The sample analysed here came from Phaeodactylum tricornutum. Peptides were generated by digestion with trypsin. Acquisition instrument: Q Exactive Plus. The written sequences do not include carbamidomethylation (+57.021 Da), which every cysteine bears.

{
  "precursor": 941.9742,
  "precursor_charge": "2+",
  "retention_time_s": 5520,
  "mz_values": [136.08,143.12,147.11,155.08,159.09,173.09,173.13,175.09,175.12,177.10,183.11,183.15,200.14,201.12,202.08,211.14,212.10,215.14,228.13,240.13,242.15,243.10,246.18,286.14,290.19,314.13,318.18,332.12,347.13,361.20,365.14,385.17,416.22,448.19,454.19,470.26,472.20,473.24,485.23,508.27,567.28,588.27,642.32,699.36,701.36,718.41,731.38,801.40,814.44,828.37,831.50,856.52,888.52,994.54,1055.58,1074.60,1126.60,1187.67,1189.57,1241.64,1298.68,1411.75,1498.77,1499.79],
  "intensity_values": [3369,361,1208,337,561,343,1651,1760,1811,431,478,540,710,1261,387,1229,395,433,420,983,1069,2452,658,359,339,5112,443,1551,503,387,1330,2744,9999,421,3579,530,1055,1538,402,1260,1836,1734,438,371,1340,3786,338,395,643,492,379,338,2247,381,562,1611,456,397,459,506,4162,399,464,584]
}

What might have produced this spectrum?
[Acetyl]-AEAASIGDALQILGDPSGR
Confidence in the match: 0.90
Other candidates: -

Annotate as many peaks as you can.
173.13,int(SI-CO)
175.12,y1
183.11,int(SI-H2O)
201.12,int(SI)
242.15,int(LQ)
243.10,b2
286.14,a3
314.13,b3
385.17,b4
416.22,y4
454.19,b5-H2O
472.20,b5
567.28,b6-H2O
588.27,y6
701.36,y7
814.44,y8
828.37,b9
1055.58,y10
1126.60,y11
1241.64,y12
1298.68,y13
1411.75,y14
1498.77,y15

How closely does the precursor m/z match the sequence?
Error -5.0 ppm vs. calculated m/z 941.9789.

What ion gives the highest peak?
That peak, m/z 416.22, is y4: the last 4 residues (PSGR), charge 1+.